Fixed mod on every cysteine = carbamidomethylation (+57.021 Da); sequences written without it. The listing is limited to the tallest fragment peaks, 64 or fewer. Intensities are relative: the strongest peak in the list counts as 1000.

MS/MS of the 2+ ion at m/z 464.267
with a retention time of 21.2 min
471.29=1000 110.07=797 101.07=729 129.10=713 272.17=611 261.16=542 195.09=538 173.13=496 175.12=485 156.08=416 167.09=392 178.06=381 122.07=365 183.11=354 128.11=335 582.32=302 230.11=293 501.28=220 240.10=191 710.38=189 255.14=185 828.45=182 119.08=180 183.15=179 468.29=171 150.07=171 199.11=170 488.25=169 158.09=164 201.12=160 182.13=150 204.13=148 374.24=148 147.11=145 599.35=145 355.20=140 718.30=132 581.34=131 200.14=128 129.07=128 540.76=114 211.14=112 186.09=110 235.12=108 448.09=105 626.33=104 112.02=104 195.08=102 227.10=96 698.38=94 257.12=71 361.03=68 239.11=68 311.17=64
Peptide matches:
1. VTQQPLGGK (99%)
Chemical formula: C40H70N12O13
Calculated mass: 926.5185 Da
Intensity explained: 39%
Cleavages seen: 8 of 8
Neutral mass: 926.519 Da
Order not shown by the fragments: none
Marked peaks:
471.29=1000 [y5] 110.07=797 [none] 101.07=729 [immonium Q] 129.10=713 [y1-H2O] 272.17=611 [none] 261.16=542 [y3] 195.09=538 [none] 173.13=496 [a2] 175.12=485 [none] 156.08=416 [none] 167.09=392 [none] 178.06=381 [none] 122.07=365 [none] 183.11=354 [b2-H2O] 128.11=335 [none] 582.32=302 [y6-NH3] 230.11=293 [none] 501.28=220 [none] 240.10=191 [none] 710.38=189 [y7-NH3] 255.14=185 [none] 828.45=182 [y8] 119.08=180 [none] 183.15=179 [none] 468.29=171 [none] 150.07=171 [none] 199.11=170 [none] 488.25=169 [none] 158.09=164 [none] 201.12=160 [b2] 182.13=150 [none] 204.13=148 [y2] 374.24=148 [y4] 147.11=145 [y1] 599.35=145 [y6] 355.20=140 [none] 718.30=132 [none] 581.34=131 [none] 200.14=128 [none] 129.07=128 [none] 540.76=114 [none] 211.14=112 [none] 186.09=110 [none] 235.12=108 [none] 448.09=105 [none] 626.33=104 [none] 112.02=104 [none] 195.08=102 [none] 227.10=96 [none] 698.38=94 [none] 257.12=71 [none] 361.03=68 [none] 239.11=68 [none] 311.17=64 [b3-H2O]

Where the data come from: The material is from Synechococcus elongatus PCC 7942 = FACHB-805. Sample details: strain: PCC 7942; material: isolated thylakoid membranes; genotype: wild type; medium: BG11; treatment: growth light (40 µmol photons m-2 s-1); time: 14 days. Digestion: trypsin. The peptides were measured on Q Exactive.